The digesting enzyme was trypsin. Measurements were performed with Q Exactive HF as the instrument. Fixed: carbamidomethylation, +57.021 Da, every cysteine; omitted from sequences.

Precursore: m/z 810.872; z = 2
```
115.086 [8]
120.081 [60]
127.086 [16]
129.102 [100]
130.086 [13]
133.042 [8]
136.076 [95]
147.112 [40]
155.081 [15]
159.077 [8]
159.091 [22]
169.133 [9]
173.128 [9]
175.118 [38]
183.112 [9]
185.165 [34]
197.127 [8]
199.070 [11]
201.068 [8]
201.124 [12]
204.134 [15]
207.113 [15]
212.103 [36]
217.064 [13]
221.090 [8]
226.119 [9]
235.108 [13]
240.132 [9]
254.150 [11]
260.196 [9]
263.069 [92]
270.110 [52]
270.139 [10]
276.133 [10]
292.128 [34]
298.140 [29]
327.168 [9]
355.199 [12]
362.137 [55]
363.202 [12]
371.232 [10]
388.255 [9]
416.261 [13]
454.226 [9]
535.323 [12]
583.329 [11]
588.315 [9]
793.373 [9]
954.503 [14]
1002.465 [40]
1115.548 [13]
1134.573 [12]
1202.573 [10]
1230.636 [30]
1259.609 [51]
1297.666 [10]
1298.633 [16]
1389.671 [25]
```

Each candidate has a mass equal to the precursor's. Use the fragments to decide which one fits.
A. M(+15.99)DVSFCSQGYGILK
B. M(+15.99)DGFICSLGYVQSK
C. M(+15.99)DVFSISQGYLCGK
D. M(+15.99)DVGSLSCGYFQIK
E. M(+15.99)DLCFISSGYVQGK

Choice D, M(+15.99)DVGSLSCGYFQIK. Count the b and y ions that match: 5 for A, 2 for B, 5 for C, 10 for D and 3 for E.

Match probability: 0.99
Annotated peaks:
120.08,Imm-F
129.10,y1-H2O
130.09,y1-NH3
133.04,Imm-C(cam)
136.08,Imm-Y
147.11,y1
199.07,b2-CH4SO
260.20,y2
263.07,b2
298.14,b3-CH4SO
362.14,b3
371.23,y3-NH3
388.26,y3
535.32,y4
1002.47,y8
1115.55,y9
1202.57,y10
1259.61,y11